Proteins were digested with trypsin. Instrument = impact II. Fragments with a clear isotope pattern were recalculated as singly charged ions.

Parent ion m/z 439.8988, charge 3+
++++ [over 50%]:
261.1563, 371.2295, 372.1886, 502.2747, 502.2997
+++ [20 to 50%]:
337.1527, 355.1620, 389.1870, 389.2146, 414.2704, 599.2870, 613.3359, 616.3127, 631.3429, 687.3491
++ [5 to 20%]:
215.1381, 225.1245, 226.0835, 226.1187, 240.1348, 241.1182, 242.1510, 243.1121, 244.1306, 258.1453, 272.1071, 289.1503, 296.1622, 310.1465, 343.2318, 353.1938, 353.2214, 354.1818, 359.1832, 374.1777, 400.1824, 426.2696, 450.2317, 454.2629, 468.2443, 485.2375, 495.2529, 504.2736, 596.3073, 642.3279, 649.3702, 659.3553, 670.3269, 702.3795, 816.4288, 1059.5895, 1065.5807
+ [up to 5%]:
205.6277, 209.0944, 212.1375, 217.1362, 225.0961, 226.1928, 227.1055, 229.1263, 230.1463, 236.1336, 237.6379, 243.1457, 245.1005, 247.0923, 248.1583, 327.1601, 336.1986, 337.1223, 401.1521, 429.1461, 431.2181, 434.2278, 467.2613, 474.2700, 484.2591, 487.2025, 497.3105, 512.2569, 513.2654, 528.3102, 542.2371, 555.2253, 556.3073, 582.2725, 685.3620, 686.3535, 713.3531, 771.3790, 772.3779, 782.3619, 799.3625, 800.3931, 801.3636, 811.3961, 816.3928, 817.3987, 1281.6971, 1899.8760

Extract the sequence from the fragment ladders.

A precursor at m/z 439.8988 with charge 3+ means a neutral mass of 1316.675 Da.

Reading the y ions from the C-terminus, with water plus a proton (19.018) as the start:
y2 261.1563: +242.1385 = a gap that could be E + L/I, or K + N
y3 389.2146: +128.0583 = Q
y4 502.2997: +113.0851 = L/I
y5 631.3429: +129.0432 = E
y6 702.3795: +71.0366 = A
y7 816.4288: +114.0493 = N
Taking the last y ion from MH+ leaves 501.25 = residues not identified by this step

The b ladder begins at 1.007 (a proton) and is read from the N-terminus:
b2 258.1453: +257.1380 = a gap that could be E + K, or R + T
b3 371.2295: +113.0842 = L/I
b4 502.2747: +131.0452 = M
b5 616.3127: +114.0380 = N
b6 687.3491: +71.0364 = A
b7 816.3928: +129.0437 = E

That gives <257.1380>LMNAELQ<242.1385>; these steps do not settle the rest. Each L may be isoleucine.

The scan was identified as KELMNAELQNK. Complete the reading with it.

The gap of 257.1380 is KE, calculated 257.138.
The gap of 242.1385 is NK, calculated 242.138.
Its calculated mass is 1316.676 Da, and the precursor gives 1316.675.

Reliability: near certain, 99%
Peaks accounted for: [(261.1563, "y2+"), (389.2146, "y3+"), (502.2997, "y4+"), (631.3429, "y5+"), (702.3795, "y6+"), (816.4288, "y7+"), (258.1453, "b2+"), (371.2295, "b3+"), (502.2747, "b4+"), (616.3127, "b5+"), (687.3491, "b6+"), (816.3928, "b7+"), (243.1457, "y2-H2O+"), (244.1306, "y2-NH3+"), (372.1886, "y3-NH3+"), (613.3359, "y5-H2O+"), (240.1348, "b2-H2O+"), (241.1182, "b2-NH3+"), (353.2214, "b3-H2O+"), (484.2591, "b4-H2O+"), (599.2870, "b5-NH3+"), (670.3269, "b6-NH3+"), (799.3625, "b7-NH3+"), (400.1824, "b7-NH3++"), (343.2318, "a3+"), (659.3553, "a6+"), (434.2278, "parent-NH3+++"), (242.1510, "int. LQ"), (374.1777, "int. ELM"), (485.2375, "int. ELQN")]